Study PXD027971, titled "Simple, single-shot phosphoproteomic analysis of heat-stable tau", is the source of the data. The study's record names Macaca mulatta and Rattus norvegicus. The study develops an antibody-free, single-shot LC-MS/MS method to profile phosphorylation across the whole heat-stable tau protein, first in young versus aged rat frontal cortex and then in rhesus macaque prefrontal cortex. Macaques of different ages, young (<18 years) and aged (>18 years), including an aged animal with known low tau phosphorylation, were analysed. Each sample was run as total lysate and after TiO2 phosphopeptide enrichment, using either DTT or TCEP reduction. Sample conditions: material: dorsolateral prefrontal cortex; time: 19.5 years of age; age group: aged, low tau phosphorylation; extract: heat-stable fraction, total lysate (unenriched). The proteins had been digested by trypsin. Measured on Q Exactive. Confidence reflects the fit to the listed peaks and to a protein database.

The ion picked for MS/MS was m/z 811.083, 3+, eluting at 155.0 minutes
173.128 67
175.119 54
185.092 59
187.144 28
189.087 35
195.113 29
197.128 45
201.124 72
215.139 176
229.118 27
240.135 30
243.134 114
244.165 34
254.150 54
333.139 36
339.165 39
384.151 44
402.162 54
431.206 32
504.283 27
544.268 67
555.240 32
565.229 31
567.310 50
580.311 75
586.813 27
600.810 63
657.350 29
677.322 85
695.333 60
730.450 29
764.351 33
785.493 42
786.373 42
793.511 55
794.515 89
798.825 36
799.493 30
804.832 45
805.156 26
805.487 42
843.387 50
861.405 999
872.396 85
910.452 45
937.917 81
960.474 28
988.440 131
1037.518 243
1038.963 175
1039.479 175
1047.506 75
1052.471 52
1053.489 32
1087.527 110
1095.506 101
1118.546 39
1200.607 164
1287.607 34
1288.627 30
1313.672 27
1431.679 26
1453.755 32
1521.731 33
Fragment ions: y1 +R 175.119, y7 677.322, y7^2+ 339.165, y8 +S 764.351, y9 +P 861.405, y9^2+ 431.206, y10 +V 960.474, y11 +S 1047.506, y12 +A 1118.546, b10 1087.527, b10^2+ 544.268, b11 +L 1200.607, b11^2+ 600.810, b12^2+ +L 657.350, b14-18 1453.755, internal-PS 185.092, internal-TL-28 187.144, internal-VP 197.128, internal-DL-28 201.124, internal-TL 215.139, internal-DL 229.118, internal-LE 243.134
ID: TGNTLEKDLDLLASVPSPSSSGSR 0.90
Calculated monoisotopic mass: 2430.2238 Da | Cleavages seen: 9 of 23 | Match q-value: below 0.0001 | Protein match: Small ArfGAP2 (SMAP2, G7MGA8) | Location: 203-226 | Organism: Macaca mulatta | Observed mass: 2430.227 Da